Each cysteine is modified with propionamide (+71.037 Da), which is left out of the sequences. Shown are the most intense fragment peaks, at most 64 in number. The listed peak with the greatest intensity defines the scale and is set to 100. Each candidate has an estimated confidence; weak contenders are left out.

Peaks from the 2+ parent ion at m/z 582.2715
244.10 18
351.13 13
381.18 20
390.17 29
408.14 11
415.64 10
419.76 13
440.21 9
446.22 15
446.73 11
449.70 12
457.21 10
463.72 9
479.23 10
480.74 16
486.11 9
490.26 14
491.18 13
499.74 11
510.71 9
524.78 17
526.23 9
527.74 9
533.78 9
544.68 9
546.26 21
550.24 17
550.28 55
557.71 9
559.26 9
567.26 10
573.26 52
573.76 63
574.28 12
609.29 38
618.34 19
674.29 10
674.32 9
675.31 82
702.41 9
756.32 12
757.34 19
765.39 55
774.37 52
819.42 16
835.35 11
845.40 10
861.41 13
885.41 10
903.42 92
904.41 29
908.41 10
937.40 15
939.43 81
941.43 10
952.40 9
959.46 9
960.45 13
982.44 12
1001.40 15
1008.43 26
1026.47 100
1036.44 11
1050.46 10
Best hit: LM[+15.9949]EVEQDQR (almost certain)
PTMs: oxidation on M2 | Matched intensity: 30% | Bonds covered: 5 of 8 | Organism: Homo sapiens
Identified fragments: 390.17 b3; 546.26 y4; 573.26 prec-H2O^2; 573.76 prec-NH3^2; 675.31 y5; 774.37 y6; 885.41 y7-H2O; 903.42 y7; 1050.46 y8

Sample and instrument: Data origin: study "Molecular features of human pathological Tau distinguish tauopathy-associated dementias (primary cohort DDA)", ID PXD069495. The sample derives from Homo sapiens. Proteins were subjected to digestion with trypsin. MS used: timsTOF Pro.